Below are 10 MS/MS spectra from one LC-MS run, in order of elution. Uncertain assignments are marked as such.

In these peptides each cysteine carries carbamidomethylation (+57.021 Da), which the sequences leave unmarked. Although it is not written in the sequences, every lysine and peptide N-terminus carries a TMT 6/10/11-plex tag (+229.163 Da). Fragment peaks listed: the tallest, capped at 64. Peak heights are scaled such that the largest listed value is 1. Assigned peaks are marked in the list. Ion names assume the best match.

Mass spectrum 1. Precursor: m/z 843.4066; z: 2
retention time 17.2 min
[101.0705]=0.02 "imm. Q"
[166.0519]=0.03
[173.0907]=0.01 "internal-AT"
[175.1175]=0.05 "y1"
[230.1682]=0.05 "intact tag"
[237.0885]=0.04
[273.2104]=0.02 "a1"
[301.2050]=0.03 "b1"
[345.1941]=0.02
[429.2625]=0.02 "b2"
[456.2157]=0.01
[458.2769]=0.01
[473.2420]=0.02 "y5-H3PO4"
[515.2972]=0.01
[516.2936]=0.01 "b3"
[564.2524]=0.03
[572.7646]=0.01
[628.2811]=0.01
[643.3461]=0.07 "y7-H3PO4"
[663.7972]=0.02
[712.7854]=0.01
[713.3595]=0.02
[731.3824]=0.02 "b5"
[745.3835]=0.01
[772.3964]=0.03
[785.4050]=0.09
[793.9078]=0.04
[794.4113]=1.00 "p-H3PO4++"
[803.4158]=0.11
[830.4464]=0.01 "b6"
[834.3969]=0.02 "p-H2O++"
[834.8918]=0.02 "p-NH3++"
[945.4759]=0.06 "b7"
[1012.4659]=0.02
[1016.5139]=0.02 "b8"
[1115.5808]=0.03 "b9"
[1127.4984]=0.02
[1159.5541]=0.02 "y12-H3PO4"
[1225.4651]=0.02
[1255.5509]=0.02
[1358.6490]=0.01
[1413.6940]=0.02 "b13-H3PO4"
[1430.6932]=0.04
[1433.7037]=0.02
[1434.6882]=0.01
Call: AQSTNVDAVS(+79.97)GATR
Confidence: 55%
Alternatives: AQSTNVDAVSGAT(+79.97)R (45%)

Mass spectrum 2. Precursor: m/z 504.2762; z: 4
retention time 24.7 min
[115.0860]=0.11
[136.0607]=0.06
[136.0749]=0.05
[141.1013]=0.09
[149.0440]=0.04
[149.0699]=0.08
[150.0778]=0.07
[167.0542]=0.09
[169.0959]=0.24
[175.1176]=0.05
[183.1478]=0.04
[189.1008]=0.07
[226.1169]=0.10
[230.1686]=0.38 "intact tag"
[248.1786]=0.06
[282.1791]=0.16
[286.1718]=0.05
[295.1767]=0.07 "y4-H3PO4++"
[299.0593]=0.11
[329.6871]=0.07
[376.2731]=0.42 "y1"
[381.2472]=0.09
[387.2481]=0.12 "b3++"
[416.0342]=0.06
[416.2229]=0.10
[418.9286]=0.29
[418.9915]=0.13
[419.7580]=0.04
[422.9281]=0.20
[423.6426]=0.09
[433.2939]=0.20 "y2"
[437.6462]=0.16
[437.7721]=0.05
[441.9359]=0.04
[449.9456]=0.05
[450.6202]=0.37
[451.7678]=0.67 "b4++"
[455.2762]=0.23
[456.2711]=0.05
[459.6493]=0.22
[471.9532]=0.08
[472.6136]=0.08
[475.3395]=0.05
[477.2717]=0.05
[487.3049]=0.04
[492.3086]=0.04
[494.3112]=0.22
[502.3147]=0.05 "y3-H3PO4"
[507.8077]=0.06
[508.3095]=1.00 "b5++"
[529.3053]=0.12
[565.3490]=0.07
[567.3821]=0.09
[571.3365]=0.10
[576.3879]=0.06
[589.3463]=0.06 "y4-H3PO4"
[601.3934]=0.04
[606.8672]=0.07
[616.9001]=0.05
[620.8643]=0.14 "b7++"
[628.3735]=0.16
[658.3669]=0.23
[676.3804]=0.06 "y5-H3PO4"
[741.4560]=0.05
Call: AKDELPQSSS(+79.97)GK
Confidence: 80%
Alternatives: AKDELPQSS(+79.97)SGK (15%)

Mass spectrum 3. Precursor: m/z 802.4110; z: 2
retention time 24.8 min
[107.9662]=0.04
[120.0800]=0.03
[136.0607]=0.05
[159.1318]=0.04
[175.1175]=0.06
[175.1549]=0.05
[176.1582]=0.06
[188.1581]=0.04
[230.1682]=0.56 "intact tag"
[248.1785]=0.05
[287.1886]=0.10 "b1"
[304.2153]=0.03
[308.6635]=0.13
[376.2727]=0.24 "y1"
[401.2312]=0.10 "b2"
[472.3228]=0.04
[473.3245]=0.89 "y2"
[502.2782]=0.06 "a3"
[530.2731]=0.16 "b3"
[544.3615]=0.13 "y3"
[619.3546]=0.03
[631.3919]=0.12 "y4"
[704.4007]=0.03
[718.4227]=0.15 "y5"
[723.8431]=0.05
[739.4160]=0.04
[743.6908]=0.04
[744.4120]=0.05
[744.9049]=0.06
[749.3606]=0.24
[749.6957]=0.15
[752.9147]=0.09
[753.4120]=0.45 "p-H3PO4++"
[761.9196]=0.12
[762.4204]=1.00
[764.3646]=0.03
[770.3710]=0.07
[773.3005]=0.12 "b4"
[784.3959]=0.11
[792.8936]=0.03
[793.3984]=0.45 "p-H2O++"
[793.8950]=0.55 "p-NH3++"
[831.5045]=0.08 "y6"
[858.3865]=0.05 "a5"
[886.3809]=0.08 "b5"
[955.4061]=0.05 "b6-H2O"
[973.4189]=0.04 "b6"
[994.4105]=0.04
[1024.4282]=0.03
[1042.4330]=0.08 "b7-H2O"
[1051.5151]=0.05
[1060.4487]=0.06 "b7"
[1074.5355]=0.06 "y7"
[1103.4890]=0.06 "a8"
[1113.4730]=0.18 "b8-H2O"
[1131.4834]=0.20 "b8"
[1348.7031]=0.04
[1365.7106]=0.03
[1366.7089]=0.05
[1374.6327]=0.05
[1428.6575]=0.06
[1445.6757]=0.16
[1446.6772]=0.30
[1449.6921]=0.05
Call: GNEY(+79.97)LSSAPK
Confidence: 99%
Elemental formula: C62[13C]8H113N14[15N]2O24P | Cleavages seen: 9 of 9

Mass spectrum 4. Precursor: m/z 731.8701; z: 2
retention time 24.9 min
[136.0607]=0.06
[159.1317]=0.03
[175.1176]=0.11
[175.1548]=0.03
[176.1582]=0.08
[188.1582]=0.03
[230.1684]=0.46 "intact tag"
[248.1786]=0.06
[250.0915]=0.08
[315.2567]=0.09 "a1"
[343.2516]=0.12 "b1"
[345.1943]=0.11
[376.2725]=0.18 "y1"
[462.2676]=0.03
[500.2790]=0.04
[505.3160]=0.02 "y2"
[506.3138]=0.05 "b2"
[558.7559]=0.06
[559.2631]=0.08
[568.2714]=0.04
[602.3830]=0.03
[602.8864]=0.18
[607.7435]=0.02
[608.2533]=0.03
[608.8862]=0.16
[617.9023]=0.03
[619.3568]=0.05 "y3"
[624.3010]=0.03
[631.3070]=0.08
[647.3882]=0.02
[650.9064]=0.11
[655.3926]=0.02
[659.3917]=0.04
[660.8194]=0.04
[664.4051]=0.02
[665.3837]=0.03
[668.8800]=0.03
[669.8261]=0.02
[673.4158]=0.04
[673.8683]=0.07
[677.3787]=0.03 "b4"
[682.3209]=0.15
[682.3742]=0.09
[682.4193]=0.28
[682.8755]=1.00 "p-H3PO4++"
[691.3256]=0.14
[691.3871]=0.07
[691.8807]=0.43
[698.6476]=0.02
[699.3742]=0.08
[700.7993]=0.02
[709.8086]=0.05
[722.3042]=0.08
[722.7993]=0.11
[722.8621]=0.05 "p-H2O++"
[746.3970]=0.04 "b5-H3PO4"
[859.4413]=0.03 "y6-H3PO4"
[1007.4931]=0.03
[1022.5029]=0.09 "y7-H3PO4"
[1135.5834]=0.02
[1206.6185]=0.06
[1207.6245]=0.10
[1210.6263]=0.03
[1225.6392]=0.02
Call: IYGNS(+79.97)NEK
Confidence: 99%
Elemental formula: C55[13C]8H102N13[15N]2O22P | Cleavages seen: 6 of 7

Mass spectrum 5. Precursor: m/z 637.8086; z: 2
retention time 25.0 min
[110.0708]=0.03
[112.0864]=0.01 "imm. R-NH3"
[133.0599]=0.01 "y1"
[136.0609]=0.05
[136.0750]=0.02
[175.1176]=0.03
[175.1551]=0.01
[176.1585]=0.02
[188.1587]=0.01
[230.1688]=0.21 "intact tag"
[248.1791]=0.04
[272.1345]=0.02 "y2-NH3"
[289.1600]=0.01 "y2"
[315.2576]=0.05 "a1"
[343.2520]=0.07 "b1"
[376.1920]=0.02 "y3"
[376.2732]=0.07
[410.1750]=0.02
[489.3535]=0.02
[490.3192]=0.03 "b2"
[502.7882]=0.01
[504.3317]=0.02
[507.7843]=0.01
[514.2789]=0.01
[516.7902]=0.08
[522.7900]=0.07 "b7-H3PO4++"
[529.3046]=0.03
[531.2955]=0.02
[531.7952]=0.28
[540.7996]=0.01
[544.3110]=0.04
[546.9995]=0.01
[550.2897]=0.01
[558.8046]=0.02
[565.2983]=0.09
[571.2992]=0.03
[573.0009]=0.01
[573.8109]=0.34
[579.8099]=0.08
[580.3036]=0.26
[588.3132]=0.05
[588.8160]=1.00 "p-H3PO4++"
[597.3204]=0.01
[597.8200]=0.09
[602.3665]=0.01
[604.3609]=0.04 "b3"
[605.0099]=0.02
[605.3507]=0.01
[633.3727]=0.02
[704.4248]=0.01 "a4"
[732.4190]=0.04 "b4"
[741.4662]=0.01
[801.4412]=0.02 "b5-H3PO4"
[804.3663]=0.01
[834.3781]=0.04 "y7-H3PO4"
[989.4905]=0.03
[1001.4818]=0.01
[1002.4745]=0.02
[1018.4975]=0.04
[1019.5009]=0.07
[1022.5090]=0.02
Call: IFNQS(+79.97)SRN
Confidence: 95%
Elemental formula: C48[13C]4H85N15[15N]O19P | Cleavages seen: 7 of 7

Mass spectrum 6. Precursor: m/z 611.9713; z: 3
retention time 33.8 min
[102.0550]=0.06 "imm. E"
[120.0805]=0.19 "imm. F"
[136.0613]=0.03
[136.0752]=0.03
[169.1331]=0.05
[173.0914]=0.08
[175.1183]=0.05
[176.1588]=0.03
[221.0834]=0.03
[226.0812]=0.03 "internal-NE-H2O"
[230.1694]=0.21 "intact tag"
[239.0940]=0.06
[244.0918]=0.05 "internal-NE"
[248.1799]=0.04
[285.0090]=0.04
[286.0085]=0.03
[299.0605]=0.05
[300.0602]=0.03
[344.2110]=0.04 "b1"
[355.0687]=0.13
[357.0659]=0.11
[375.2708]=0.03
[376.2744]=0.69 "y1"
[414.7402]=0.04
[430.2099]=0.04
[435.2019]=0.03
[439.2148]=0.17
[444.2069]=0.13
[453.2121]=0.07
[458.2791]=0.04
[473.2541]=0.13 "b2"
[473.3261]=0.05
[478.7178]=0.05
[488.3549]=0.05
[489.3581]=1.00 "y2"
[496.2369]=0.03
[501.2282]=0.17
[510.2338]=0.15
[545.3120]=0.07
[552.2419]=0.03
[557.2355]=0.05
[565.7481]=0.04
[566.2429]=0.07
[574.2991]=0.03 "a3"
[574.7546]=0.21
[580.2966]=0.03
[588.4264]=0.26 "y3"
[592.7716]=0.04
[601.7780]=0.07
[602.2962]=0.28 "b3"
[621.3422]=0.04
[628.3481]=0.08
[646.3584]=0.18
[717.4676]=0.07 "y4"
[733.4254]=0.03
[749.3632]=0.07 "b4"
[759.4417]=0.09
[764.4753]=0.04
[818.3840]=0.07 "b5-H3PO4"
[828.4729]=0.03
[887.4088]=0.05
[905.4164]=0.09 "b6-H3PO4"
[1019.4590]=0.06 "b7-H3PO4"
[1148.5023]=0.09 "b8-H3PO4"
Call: NEEFS(+79.97)SNEVIK
Confidence: 75%
Alternatives: NEEFSS(+79.97)NEVIK (25%)

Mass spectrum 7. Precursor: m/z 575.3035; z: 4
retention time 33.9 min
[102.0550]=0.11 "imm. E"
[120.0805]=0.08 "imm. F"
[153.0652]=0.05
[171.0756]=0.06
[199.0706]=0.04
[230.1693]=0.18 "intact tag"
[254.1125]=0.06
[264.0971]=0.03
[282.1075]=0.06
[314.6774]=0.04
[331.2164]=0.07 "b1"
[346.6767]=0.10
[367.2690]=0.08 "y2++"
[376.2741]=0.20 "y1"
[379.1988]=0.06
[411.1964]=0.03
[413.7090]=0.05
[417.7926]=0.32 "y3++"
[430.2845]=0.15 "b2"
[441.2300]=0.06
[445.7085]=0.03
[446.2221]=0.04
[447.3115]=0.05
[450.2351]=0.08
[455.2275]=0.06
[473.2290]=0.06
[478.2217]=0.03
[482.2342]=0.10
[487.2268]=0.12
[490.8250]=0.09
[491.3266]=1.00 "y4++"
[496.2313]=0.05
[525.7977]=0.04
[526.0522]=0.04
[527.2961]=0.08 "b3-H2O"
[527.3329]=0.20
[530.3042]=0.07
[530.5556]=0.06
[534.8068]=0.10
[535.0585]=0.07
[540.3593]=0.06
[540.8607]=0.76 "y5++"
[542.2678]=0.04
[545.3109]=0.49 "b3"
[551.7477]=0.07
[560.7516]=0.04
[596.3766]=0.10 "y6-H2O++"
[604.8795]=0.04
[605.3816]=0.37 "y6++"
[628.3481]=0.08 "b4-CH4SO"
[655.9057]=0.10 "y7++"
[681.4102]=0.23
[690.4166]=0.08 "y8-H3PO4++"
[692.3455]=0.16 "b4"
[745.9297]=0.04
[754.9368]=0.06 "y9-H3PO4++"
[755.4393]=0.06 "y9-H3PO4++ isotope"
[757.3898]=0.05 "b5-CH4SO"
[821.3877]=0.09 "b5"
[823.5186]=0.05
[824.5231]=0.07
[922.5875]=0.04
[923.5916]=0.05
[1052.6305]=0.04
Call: TVDM(+15.99)ES(+79.97)TEVFTKK
Confidence: 95%
Elemental formula: C89[13C]12H168N18[15N]3O34PS | Cleavages seen: 12 of 12

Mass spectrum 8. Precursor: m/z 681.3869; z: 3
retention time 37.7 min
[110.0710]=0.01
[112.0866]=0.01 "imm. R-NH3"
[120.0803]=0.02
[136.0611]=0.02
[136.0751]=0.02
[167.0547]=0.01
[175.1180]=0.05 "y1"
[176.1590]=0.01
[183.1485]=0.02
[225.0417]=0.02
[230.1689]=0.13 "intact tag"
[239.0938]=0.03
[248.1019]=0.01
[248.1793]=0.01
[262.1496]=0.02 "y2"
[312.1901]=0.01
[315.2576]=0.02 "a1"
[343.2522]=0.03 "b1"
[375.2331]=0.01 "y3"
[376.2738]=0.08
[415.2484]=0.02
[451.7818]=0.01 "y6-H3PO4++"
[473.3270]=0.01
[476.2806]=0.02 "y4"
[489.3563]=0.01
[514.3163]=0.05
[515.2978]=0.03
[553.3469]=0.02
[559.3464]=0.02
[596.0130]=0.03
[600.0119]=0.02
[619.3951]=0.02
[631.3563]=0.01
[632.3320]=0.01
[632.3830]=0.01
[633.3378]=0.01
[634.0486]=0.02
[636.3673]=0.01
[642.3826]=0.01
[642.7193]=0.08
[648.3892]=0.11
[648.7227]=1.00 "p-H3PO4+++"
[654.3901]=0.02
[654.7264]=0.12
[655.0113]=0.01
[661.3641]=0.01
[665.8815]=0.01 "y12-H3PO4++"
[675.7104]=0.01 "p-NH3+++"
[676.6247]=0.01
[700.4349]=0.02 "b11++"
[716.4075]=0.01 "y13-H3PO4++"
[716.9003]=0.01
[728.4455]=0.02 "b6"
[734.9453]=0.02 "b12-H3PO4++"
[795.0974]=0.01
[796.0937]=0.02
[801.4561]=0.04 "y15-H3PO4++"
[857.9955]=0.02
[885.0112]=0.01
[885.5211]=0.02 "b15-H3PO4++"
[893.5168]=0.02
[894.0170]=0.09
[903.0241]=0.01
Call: IGLTGGIGSGKS(+79.97)TISR
Confidence: 90%
Alternatives: IGLTGGIGS(+79.97)GKSTISR (5%)
Elemental formula: C79[13C]8H155N22[15N]2O29P | Cleavages seen: 7 of 15

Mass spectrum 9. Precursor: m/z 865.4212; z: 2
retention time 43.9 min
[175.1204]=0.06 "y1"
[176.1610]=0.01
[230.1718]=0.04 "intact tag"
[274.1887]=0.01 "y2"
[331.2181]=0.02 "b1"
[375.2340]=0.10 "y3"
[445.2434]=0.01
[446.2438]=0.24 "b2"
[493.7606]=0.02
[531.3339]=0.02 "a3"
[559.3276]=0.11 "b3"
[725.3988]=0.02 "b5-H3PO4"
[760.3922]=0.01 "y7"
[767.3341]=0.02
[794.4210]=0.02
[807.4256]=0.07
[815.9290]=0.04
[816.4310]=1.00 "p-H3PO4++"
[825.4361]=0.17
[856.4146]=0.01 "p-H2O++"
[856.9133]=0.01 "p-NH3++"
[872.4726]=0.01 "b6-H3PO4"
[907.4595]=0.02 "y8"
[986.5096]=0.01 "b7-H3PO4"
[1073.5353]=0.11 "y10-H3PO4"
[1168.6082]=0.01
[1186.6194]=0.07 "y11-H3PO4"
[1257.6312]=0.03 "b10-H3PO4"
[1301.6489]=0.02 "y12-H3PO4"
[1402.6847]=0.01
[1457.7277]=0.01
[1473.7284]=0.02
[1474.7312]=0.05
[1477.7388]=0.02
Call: TDLPS(+79.97)FNVGDTVR
Confidence: 99%
Elemental formula: C69[13C]4H118N18[15N]O27P | Cleavages seen: 8 of 12

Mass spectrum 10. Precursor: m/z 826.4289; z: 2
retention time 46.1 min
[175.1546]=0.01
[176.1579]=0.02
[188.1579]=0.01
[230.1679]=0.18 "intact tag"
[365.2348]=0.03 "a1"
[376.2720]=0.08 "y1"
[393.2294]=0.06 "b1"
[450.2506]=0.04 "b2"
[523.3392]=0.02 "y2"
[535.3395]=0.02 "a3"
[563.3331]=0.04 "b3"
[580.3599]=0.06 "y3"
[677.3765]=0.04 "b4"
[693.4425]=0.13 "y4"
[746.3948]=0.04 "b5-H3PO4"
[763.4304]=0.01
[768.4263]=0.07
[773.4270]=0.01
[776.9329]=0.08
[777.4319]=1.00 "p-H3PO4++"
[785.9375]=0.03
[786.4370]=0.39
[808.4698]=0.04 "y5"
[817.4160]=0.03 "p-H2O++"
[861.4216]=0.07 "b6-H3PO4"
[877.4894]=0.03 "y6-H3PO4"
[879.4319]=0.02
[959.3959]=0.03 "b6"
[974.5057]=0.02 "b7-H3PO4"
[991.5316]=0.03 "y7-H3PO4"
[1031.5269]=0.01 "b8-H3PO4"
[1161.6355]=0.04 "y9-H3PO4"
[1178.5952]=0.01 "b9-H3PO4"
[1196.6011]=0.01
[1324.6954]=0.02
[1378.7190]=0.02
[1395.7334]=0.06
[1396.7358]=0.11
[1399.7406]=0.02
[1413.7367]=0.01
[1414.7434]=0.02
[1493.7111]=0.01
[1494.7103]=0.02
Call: YGLNS(+79.97)DLGFK
Confidence: 99%
Elemental formula: C67[13C]8H117N14[15N]2O23P | Cleavages seen: 9 of 9

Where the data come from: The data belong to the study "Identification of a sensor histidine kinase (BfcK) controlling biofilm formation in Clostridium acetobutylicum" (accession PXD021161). Taxonomy: Clostridium acetobutylicum. Experimental condition: medium: P2 fermentation medium. Protein cleavage by trypsin. Run on Q Exactive, fragmented with HCD.